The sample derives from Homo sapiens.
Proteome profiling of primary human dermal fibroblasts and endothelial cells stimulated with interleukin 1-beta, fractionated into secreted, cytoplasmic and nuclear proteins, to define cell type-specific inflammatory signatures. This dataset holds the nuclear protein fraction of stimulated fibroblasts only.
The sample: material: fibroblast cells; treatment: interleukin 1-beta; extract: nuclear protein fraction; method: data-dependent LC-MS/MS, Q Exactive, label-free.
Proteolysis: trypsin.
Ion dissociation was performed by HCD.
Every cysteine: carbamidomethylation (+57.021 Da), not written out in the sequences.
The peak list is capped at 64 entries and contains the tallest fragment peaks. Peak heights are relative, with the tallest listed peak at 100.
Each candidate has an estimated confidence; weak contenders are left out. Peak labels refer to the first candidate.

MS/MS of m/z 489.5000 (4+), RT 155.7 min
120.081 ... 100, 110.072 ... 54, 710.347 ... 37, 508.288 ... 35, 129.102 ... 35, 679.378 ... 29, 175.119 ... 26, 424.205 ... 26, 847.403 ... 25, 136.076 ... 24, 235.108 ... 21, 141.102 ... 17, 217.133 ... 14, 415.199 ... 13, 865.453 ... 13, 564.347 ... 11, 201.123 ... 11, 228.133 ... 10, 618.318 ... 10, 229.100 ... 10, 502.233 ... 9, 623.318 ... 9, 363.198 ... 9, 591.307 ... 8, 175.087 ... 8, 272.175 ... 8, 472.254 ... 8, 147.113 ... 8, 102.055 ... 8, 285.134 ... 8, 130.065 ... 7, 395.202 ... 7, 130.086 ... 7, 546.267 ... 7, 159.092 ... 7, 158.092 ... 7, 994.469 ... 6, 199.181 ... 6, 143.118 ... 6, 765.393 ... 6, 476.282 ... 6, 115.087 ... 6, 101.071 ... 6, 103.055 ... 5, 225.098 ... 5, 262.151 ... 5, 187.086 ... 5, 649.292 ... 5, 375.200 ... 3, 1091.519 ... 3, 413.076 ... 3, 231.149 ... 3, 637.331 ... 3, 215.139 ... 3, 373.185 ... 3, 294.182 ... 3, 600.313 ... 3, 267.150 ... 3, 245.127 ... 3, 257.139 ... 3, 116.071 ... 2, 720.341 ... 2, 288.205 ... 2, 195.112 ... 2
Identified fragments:
imm. Q 101.071
imm. H 110.072
imm. F 120.081
imm. Y 136.076
y1-NH3 158.092
y1 175.119
internal PF-CO 217.133
internal HS 225.098
internal VQ 228.133
a2 235.108
internal PF 245.127
internal FH-CO 257.139
internal FH 285.134
a3 363.198
b3-H2O 373.185
internal VQF 375.200
y3 395.202
y7-H2O++ 415.199
y7++ 424.205
b4-H2O 472.254
y4 508.288
y9++ 546.267
b5-H2O 600.313
b5 618.318
y5 623.318
y6 710.347
b6 765.393
y7 847.403
y8 994.469
y9 1091.519
Match: DFKVQFVPFHSDLGYR (almost certain)
Modified residues: none; Elemental formula: C93H131N23O24; Theoretical neutral mass: 1953.9737 Da; Share of listed intensity explained: 65%; Backbone bonds with an ion: 10 of 15; Stretches of unproven order: D1-Q5, G14-Y15